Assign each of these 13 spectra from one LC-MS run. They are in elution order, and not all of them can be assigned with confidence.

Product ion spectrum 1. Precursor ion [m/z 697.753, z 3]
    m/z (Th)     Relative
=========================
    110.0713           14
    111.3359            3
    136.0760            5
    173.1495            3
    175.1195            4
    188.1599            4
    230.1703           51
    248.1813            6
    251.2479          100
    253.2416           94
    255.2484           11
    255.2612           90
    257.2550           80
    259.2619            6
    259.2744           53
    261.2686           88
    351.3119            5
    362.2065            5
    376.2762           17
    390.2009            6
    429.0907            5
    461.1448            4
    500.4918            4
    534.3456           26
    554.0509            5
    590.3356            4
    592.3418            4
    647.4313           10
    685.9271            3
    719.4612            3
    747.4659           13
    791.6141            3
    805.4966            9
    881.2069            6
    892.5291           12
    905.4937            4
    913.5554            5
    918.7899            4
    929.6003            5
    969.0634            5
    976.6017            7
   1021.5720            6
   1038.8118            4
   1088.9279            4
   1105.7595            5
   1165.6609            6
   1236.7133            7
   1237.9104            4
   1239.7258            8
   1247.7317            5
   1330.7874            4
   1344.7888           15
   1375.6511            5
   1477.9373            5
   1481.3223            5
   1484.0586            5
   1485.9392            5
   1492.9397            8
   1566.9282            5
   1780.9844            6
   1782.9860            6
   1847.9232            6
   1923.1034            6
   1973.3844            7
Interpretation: [+229.1629]-C[+57.0215]K[+229.1629]PLLESGTLGTK[+229.1629]
Reliability: 0.90
Theoretical neutral mass: 2090.2378 Da
Protein: E1 ubiquitin-activating enzyme (MGAL_10B049942, A0A8B6GA17)
Position in protein: 581-593
Precursor neutral mass: 2090.237 Da
Fragment ions:
376.2762 → y1
534.3456 → y3
647.4313 → y4
805.4966 → y6
892.5291 → y7
1021.5720 → y8
1247.7317 → y10
1344.7888 → y11
390.2009 → b1
747.4659 → b2
362.2065 → a1
719.4612 → a2
230.1703 → whole tag

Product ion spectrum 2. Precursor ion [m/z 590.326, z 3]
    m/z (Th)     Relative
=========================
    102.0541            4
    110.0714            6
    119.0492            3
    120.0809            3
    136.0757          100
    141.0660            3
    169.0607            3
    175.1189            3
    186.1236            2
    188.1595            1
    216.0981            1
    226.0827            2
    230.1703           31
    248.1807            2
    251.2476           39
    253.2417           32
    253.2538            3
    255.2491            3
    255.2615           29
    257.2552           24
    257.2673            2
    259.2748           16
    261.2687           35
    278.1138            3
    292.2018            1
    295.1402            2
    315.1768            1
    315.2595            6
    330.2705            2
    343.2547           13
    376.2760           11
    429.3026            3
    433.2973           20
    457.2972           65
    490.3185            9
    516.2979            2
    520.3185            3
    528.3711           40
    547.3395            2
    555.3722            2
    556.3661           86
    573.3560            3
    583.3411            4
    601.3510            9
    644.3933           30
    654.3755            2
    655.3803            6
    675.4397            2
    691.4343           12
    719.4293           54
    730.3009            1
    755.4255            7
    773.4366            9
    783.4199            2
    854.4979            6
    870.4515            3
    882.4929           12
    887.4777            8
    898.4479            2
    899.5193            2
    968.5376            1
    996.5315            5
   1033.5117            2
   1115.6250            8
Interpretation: [+229.1629]-INVYYNEAT[-18.0106]GGK[+229.1629]
Reliability: 0.90
Theoretical neutral mass: 1767.9561 Da
Precursor neutral mass: 1767.956 Da
Fragment ions:
376.2760 → y1
433.2973 → y2
490.3185 → y3
573.3560 → y4
644.3933 → y5
773.4366 → y6
887.4777 → y7
343.2547 → b1
457.2972 → b2
556.3661 → b3
719.4293 → b4
882.4929 → b5
996.5315 → b6
755.4255 → y6-H2O
870.4515 → y7-NH3
1033.5117 → y8-NH3
315.2595 → a1
429.3026 → a2
528.3711 → a3
691.4343 → a4
854.4979 → a5
968.5376 → a6
141.0660 → int(T[-18.0106]G)
278.1138 → int(YN)
102.0541 → imm. E
136.0757 → imm. Y
230.1703 → whole tag

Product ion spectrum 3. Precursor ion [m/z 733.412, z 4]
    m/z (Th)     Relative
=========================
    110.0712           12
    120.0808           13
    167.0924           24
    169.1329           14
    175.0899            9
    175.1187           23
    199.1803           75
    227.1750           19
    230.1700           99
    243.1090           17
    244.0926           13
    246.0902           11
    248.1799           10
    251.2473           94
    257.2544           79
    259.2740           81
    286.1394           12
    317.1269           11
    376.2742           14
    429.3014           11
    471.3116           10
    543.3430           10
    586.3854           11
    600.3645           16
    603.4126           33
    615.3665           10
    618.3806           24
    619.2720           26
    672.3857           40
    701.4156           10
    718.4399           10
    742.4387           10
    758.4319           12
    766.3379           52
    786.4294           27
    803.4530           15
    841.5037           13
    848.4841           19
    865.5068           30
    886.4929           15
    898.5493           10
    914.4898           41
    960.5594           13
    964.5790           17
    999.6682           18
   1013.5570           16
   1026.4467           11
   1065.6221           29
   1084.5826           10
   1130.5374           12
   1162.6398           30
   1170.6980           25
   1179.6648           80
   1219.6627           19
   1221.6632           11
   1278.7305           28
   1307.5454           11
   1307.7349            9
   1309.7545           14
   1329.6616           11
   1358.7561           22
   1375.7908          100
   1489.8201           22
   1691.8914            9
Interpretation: LIGDAAK[+229.1629]NQVAMNPVNTVFDAK[+229.1629]R
Reliability: 0.99
Theoretical neutral mass: 2929.6213 Da
Precursor neutral mass: 2929.619 Da
Fragment ions:
175.1187 → y1
603.4126 → y3
718.4399 → y4
865.5068 → y5
964.5790 → y6
1065.6221 → y7
1179.6648 → y8
1278.7305 → y9
1375.7908 → y10
1489.8201 → y11
1691.8914 → y13
227.1750 → b2
898.5493 → b7
586.3854 → y3-NH3
701.4156 → y4-NH3
848.4841 → y5-NH3
1162.6398 → y8-NH3
1358.7561 → y10-NH3
199.1803 → a2
244.0926 → int(GDA)
286.1394 → int(IGD)
317.1269 → int(AMN)
543.3430 → int(AK[+229.1629]N)
600.3645 → int(K[+229.1629]NQ)
615.3665 → int(DAAK[+229.1629])
120.0808 → imm. F
230.1700 → whole tag

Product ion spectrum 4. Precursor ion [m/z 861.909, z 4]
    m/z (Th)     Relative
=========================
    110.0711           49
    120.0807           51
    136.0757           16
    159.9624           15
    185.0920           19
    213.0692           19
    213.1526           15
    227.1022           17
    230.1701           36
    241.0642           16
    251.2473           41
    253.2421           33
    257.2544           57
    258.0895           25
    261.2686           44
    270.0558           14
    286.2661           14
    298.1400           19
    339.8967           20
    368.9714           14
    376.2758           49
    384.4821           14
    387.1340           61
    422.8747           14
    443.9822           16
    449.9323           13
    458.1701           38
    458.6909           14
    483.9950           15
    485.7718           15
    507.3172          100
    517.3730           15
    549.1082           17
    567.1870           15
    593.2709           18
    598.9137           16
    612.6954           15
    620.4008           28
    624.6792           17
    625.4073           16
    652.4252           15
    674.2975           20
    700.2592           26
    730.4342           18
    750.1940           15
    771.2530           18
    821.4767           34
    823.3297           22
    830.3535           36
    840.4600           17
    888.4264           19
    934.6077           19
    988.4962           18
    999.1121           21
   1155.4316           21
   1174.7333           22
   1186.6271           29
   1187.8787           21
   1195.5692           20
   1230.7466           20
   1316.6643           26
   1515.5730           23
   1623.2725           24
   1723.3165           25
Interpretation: C[+57.0215]PEAMLQPSFLGM[+15.9949]ESQGLHETTYNSIMK[+229.1629]
Reliability: 0.50
Runners-up: C[+57.0215]PEAMLQP[+15.9949]SFLGMESQGLHETTYNSIMK[+229.1629] (0.35)
The doubt is over which residue is modified.
Precursor neutral mass: 3443.607 Da
Fragment ions (best match):
376.2758 → y1
507.3172 → y2
620.4008 → y3
821.4767 → y5
1186.6271 → y8
258.0895 → b2
387.1340 → b3
458.1701 → b4
830.3535 → b7
298.1400 → int(PEA)
110.0711 → imm. H
120.0807 → imm. F
136.0757 → imm. Y
230.1701 → whole tag

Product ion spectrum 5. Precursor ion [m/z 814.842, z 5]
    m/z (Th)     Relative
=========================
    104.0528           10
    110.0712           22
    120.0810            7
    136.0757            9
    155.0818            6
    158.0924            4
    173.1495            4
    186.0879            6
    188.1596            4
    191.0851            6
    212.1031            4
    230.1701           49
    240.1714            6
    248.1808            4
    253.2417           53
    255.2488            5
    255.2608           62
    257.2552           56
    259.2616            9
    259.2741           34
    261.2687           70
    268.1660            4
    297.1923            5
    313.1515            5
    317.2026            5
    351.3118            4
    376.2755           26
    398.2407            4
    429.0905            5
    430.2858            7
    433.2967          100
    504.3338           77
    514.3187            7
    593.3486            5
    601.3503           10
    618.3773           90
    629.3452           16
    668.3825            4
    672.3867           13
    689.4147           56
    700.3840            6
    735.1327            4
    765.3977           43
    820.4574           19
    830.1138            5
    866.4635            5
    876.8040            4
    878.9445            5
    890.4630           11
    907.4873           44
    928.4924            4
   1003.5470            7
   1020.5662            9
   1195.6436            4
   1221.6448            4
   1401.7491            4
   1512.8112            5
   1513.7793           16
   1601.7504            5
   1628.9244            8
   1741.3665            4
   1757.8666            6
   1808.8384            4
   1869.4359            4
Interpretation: [+229.1629]-SIYGN[+0.9840]K[+229.1629]FEDENFK[+229.1629]LNHTGPGILSMANAGK[+229.1629]
Reliability: 0.95
Theoretical neutral mass: 4069.1754 Da
Protein: Peptidyl-prolyl cis-trans isomerase (MGAL_10B026660, A0A8B6BIH5)
Position in protein: 91-119
Precursor neutral mass: 4069.174 Da
Fragment ions:
376.2755 → y1
433.2967 → y2
504.3338 → y3
618.3773 → y4
689.4147 → y5
820.4574 → y6
907.4873 → y7
1020.5662 → y8
317.2026 → b1
430.2858 → b2
593.3486 → b3
765.3977 → b5
878.9445 → b11^2
830.1138 → b15^3
928.4924 → b18^3
601.3503 → y4-NH3
672.3867 → y5-NH3
890.4630 → y7-NH3
1003.5470 → y8-NH3
155.0818 → int(GP)
158.0924 → int(AN-CO)
186.0879 → int(AN)
212.1031 → int(GPG)
268.1660 → int(PGI)
313.1515 → int(TGPG)
104.0528 → imm. M
110.0712 → imm. H
120.0810 → imm. F
136.0757 → imm. Y
230.1701 → whole tag

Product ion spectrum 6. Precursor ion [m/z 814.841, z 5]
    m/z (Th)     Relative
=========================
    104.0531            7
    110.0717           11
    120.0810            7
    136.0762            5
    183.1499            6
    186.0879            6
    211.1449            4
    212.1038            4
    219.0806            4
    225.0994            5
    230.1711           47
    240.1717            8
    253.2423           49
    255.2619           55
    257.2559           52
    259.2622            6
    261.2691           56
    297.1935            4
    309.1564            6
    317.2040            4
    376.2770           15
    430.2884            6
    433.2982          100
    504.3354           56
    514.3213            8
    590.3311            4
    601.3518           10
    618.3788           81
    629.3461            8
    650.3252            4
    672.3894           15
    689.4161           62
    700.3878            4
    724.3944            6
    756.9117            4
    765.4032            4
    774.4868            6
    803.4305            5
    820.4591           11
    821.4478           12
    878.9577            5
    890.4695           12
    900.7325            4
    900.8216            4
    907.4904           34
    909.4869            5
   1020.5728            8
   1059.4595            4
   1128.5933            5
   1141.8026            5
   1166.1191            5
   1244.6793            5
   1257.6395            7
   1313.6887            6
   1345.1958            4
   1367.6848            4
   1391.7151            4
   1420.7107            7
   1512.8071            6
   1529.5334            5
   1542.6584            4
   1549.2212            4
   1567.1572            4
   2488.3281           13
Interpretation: [+229.1629]-SIYGNK[+229.1629]FEDEN[+0.9840]FK[+229.1629]LNHTGPGILSMANAGK[+229.1629]
Reliability: 0.60
Runners-up: [+229.1629]-SIYGNK[+229.1629]FEDENFK[+229.1629]LN[+0.9840]HTGPGILSMANAGK[+229.1629] (0.30); [+229.1629]-SIYGN[+0.9840]K[+229.1629]FEDENFK[+229.1629]LNHTGPGILSMANAGK[+229.1629] (0.05)
The doubt is over which residue is modified.
Protein: Peptidyl-prolyl cis-trans isomerase (MGAL_10B026660, A0A8B6BIH5)
Position in protein: 91-119
Precursor neutral mass: 4069.169 Da
Fragment ions (best match):
376.2770 → y1
433.2982 → y2
504.3354 → y3
618.3788 → y4
689.4161 → y5
820.4591 → y6
907.4904 → y7
1020.5728 → y8
317.2040 → b1
430.2884 → b2
1512.8071 → b9
756.9117 → b9^2
2488.3281 → b15
1244.6793 → b15^2
909.4869 → b17^3
601.3518 → y4-NH3
672.3894 → y5-NH3
803.4305 → y6-NH3
890.4695 → y7-NH3
186.0879 → int(AN)
212.1038 → int(GPG)
219.0806 → int(SM)
104.0531 → imm. M
110.0717 → imm. H
120.0810 → imm. F
136.0762 → imm. Y
230.1711 → whole tag

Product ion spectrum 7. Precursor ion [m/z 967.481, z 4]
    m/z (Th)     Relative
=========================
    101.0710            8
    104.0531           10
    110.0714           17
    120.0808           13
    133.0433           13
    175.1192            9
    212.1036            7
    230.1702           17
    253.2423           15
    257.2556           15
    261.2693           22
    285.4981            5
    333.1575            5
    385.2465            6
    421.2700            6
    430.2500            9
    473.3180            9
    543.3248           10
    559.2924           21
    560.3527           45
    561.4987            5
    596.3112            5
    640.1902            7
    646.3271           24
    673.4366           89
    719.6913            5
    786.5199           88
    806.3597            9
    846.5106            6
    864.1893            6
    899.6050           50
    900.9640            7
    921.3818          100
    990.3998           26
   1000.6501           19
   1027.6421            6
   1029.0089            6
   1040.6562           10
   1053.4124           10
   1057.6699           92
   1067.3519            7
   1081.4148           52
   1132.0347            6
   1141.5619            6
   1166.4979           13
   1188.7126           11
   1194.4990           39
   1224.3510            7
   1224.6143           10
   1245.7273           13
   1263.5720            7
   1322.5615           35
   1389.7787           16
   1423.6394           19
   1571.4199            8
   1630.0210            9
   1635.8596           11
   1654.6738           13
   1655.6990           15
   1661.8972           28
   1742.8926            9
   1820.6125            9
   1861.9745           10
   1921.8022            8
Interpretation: [+229.1629]-EAESC[+57.0215]DC[+57.0215]LQGFQLTHSLGGGTGAGMGTLLISK[+229.1629]I
Reliability: 0.90
Theoretical neutral mass: 3865.9418 Da
Protein: Tubulin beta chain (MGAL_10B062754, A0A8B6FS13)
Position in protein: 123-155
Precursor neutral mass: 3865.895 Da
Fragment ions:
430.2500 → b2
559.2924 → b3
646.3271 → b4
806.3597 → b5
921.3818 → b6
1081.4148 → b7
1194.4990 → b8
1322.5615 → b9
1132.0347 → b18^2
1166.4979 → a8
333.1575 → int(QGF)
385.2465 → int(GTLL)
101.0710 → imm. Q
104.0531 → imm. M
110.0714 → imm. H
120.0808 → imm. F
133.0433 → imm. C(cam)
230.1702 → whole tag

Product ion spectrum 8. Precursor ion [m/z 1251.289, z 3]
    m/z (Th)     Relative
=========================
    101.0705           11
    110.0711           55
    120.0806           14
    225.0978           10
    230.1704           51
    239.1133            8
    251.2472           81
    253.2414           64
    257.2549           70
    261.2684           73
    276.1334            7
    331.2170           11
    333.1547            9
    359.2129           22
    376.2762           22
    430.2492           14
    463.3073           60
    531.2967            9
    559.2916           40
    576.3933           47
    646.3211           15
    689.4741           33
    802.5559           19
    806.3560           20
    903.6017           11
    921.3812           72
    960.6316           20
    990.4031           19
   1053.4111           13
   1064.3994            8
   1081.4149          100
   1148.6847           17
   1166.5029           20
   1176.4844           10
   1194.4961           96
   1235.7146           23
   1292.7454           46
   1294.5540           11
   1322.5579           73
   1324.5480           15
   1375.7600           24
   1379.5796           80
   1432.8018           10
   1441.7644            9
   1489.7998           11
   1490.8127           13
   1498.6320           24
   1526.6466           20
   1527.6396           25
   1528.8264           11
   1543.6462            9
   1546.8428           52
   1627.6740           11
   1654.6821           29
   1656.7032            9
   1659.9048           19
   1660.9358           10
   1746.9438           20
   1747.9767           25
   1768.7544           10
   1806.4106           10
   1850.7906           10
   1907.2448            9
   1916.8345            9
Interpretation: [+229.1629]-EAESC[+57.0215]DC[+57.0215]LQGFQLTHSLGGGT[-18.0106]GSGMGTLLISK[+229.1629]
Reliability: 0.85
Theoretical neutral mass: 3750.8421 Da
Precursor neutral mass: 3750.845 Da
Fragment ions:
376.2762 → y1
463.3073 → y2
576.3933 → y3
689.4741 → y4
802.5559 → y5
903.6017 → y6
960.6316 → y7
1148.6847 → y9
1235.7146 → y10
1292.7454 → y11
1375.7600 → y12
1432.8018 → y13
1489.7998 → y14
1546.8428 → y15
1659.9048 → y16
1746.9438 → y17
359.2129 → b1
430.2492 → b2
559.2916 → b3
646.3211 → b4
806.3560 → b5
921.3812 → b6
1081.4149 → b7
1194.4961 → b8
1322.5579 → b9
1379.5796 → b10
1526.6466 → b11
1654.6821 → b12
1528.8264 → y15-H2O
1176.4844 → b8-H2O
1850.7906 → b14-H2O
331.2170 → a1
531.2967 → a3
1053.4111 → a7
1166.5029 → a8
1294.5540 → a9
225.0978 → int(HS)
239.1133 → int(TH)
276.1334 → int(FQ)
333.1547 → int(QGF)
101.0705 → imm. Q
110.0711 → imm. H
120.0806 → imm. F
230.1704 → whole tag
1490.8127 → y14 isotope
1527.6396 → b11 isotope

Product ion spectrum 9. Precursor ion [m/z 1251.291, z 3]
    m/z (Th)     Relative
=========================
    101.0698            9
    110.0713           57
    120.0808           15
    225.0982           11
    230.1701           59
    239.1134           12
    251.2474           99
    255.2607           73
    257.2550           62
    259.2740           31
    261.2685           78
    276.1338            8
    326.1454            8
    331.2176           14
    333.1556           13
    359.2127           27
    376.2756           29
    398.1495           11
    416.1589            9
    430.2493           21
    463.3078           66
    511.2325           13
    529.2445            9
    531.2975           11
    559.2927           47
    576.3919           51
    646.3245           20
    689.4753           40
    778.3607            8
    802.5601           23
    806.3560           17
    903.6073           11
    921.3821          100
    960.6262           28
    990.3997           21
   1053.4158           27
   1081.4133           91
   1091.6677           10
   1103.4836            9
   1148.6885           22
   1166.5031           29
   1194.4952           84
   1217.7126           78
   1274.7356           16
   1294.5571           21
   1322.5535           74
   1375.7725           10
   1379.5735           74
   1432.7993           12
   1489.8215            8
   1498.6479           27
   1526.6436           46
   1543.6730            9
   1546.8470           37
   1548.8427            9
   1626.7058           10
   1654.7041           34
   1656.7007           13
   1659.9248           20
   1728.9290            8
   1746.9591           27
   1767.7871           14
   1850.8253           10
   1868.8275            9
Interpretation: [+229.1629]-EAESC[+57.0215]DC[+57.0215]LQGFQLTHSLGGGTGS[-18.0106]GMGTLLISK[+229.1629]
Reliability: 0.90
Theoretical neutral mass: 3750.8421 Da
Precursor neutral mass: 3750.851 Da
Fragment ions:
376.2756 → y1
463.3078 → y2
576.3919 → y3
689.4753 → y4
802.5601 → y5
903.6073 → y6
960.6262 → y7
1091.6677 → y8
1148.6885 → y9
1217.7126 → y10
1274.7356 → y11
1375.7725 → y12
1432.7993 → y13
1489.8215 → y14
1546.8470 → y15
1659.9248 → y16
1746.9591 → y17
359.2127 → b1
430.2493 → b2
559.2927 → b3
646.3245 → b4
806.3560 → b5
921.3821 → b6
1081.4133 → b7
1194.4952 → b8
1322.5535 → b9
1379.5735 → b10
1526.6436 → b11
1654.7041 → b12
1767.7871 → b13
1868.8275 → b14
1850.8253 → b14-H2O
331.2176 → a1
531.2975 → a3
778.3607 → a5
1053.4158 → a7
1166.5031 → a8
1294.5571 → a9
1498.6479 → a11
1626.7058 → a12
225.0982 → int(HS)
239.1134 → int(TH)
276.1338 → int(FQ)
326.1454 → int(THS)
333.1556 → int(QGF)
101.0698 → imm. Q
110.0713 → imm. H
120.0808 → imm. F
230.1701 → whole tag

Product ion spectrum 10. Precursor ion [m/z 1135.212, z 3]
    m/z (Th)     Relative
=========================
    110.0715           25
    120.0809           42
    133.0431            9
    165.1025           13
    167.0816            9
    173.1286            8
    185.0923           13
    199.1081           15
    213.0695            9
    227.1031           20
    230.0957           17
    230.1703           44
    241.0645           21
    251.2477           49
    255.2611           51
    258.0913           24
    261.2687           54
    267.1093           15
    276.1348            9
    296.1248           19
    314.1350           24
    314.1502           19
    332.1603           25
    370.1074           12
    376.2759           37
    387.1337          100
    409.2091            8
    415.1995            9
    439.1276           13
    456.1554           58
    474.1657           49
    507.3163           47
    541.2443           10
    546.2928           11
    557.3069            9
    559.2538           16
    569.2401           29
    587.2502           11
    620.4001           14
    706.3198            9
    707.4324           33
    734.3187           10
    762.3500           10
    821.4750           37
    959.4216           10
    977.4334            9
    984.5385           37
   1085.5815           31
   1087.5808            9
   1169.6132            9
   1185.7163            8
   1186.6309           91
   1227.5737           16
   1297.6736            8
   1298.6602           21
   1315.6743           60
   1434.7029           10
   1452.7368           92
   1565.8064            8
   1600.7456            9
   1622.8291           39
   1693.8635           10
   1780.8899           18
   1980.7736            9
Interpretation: C[+57.0215]PESLFQPSFLGMESAGIHETTYNSIMK[+229.1629]
Reliability: 0.99
Theoretical neutral mass: 3402.6137 Da
Precursor neutral mass: 3402.614 Da
Fragment ions:
376.2759 → y1
507.3163 → y2
620.4001 → y3
707.4324 → y4
821.4750 → y5
984.5385 → y6
1085.5815 → y7
1186.6309 → y8
1315.6743 → y9
1452.7368 → y10
1565.8064 → y11
1622.8291 → y12
1693.8635 → y13
258.0913 → b2
387.1337 → b3
474.1657 → b4
587.2502 → b5
734.3187 → b6
959.4216 → b8
1169.6132 → y8-NH3
1297.6736 → y9-H2O
1298.6602 → y9-NH3
456.1554 → b4-H2O
569.2401 → b5-H2O
133.0431 → a1
230.0957 → a2
559.2538 → a5
706.3198 → a6
167.0816 → int(PS-H2O)
185.0923 → int(PS)
199.1081 → int(PE-CO)
227.1031 → int(PE)
267.1093 → int(HE)
276.1348 → int(FQ)
296.1248 → int(PES-H2O)
314.1350 → int(PES)
314.1502 → int(PSF-H2O)
332.1603 → int(PSF)
110.0715 → imm. H
120.0809 → imm. F
230.1703 → whole tag

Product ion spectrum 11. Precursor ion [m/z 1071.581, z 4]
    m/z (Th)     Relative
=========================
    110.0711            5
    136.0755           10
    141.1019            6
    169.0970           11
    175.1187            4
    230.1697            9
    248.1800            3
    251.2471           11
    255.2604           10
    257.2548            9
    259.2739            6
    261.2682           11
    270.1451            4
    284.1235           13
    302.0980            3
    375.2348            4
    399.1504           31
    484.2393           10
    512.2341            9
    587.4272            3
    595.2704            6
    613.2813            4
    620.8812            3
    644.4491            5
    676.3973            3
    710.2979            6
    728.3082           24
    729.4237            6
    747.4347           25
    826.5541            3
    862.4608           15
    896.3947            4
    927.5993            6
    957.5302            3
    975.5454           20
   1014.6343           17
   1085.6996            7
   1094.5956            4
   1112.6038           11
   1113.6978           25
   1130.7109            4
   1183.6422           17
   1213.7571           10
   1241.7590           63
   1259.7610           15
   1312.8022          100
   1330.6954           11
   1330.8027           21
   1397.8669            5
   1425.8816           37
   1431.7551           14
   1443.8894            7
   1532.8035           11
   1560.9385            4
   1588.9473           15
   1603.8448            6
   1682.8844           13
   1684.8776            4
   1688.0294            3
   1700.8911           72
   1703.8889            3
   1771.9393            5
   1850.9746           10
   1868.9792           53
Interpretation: unassigned
Precursor neutral mass: 4282.295 Da

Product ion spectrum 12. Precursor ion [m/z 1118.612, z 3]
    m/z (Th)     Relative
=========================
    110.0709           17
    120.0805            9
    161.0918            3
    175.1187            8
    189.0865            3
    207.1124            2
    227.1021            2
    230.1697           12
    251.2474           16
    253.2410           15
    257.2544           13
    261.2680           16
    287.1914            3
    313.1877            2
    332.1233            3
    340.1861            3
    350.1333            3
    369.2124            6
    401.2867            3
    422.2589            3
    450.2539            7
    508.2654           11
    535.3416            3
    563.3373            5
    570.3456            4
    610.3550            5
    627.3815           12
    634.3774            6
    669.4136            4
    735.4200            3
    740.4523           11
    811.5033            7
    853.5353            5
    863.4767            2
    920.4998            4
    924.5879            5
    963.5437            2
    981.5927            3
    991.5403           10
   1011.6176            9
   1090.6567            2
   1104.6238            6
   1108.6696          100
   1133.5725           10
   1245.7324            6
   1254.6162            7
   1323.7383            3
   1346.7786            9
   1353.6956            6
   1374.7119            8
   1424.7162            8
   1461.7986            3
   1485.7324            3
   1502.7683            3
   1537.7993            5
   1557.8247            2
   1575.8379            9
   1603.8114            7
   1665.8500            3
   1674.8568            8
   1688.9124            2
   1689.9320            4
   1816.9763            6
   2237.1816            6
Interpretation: TSFDSFPDK[+229.1629]VAIQLNDTHPSLAIPELLR
Reliability: 0.90
Theoretical neutral mass: 3352.7870 Da
Protein: Alpha-1,4 glucan phosphorylase (MGAL_10B047227, A0A8B6CW94)
Position in protein: 326-353
Precursor neutral mass: 3352.814 Da
Fragment ions:
175.1187 → y1
401.2867 → y3
627.3815 → y5
740.4523 → y6
811.5033 → y7
924.5879 → y8
1011.6176 → y9
1108.6696 → y10
1245.7324 → y11
1346.7786 → y12
1461.7986 → y13
1575.8379 → y14
1688.9124 → y15
1816.9763 → y16
189.0865 → b2
1254.6162 → b9
1353.6956 → b10
1424.7162 → b11
1537.7993 → b12
1665.8500 → b13
610.3550 → y5-NH3
1090.6567 → y10-H2O
1557.8247 → y14-H2O
161.0918 → a2
227.1021 → int(PE)
313.1877 → int(AIQ)
332.1233 → int(SFD-H2O)
340.1861 → int(IPE)
350.1333 → int(SFD)
369.2124 → int(PSLA)
570.3456 → int(PDK[+229.1629])
669.4136 → int(PDK[+229.1629]V)
853.5353 → int(PDK[+229.1629]VAI)
110.0709 → imm. H
120.0805 → imm. F
230.1697 → whole tag

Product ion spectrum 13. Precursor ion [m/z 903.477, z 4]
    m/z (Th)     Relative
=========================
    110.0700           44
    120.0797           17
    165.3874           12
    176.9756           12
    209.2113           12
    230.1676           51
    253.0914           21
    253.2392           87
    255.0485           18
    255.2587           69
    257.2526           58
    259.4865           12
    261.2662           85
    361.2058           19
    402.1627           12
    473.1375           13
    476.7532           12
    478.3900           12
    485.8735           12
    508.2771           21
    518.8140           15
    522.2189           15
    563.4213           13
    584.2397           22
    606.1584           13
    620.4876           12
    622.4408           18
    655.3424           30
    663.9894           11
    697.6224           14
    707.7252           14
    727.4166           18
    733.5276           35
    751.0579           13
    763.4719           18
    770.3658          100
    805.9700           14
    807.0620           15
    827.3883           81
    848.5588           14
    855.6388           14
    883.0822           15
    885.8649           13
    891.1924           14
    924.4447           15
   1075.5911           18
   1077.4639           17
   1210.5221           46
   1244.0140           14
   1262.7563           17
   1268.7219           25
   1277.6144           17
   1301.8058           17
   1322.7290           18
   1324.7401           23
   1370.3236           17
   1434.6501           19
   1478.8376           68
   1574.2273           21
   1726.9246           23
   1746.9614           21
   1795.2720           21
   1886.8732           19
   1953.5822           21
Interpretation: [+229.1629]-MFFN[+0.9840]GPNGNIISPFHDIPLYADADK[+229.1629]K[+229.1629] isolated at M+1
Reliability: 0.40
Precursor neutral mass: 3609.879 Da (M+1 peak)
Fragment ions:
733.5276 → y2
848.5588 → y3
1268.7219 → y7
1478.8376 → y9
361.2058 → b1
508.2771 → b2
655.3424 → b3
770.3658 → b4
827.3883 → b5
924.4447 → b6
1886.8732 → b15-NH3
110.0700 → imm. H
120.0797 → imm. F
230.1676 → whole tag

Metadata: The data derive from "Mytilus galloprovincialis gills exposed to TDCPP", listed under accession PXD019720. Sample from Mytilus galloprovincialis. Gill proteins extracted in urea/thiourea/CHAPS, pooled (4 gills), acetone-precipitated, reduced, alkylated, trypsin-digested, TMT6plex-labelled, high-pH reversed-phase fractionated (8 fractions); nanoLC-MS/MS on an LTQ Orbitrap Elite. Experimental condition: run type: fraction series; material: gills; mixed conditions: control, solvent control (acetone) and TDCPP 10 µg/L at 7 and 28 days; extract: high pH reversed-phase peptide fraction; fraction: fraction 7. The protein sample was treated with trypsin for digestion. The mass spectrometer was LTQ Orbitrap Elite.